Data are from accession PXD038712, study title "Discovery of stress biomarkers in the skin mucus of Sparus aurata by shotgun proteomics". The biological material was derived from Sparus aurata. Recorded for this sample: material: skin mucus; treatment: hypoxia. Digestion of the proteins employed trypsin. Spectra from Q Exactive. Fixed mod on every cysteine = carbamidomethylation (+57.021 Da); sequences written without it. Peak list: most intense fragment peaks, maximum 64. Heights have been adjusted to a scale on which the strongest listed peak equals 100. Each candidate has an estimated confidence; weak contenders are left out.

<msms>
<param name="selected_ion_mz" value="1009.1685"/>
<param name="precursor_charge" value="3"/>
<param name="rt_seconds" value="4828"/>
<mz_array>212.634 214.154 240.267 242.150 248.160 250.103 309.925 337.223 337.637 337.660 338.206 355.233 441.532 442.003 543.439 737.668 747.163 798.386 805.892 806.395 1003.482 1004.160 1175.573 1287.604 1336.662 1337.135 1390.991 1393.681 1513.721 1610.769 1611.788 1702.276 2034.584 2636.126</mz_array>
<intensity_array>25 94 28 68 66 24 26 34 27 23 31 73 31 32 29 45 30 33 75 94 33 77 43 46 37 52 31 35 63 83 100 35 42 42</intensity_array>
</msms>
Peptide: QLIVGVNKMDSTEPPYSENRYNEITK (weak)
Measured neutral mass: 3024.484 Da
Annotated peaks:
248.160 → y2 +TK
1513.721 → y12
1610.769 → y13 +P
805.892 → y13++
242.150 → b2 +QL
355.233 → b3 +I
337.223 → b3-H2O
338.206 → b3-NH3
214.154 → a2
1003.482 → parent-NH3+++
806.395 → y13++ iso1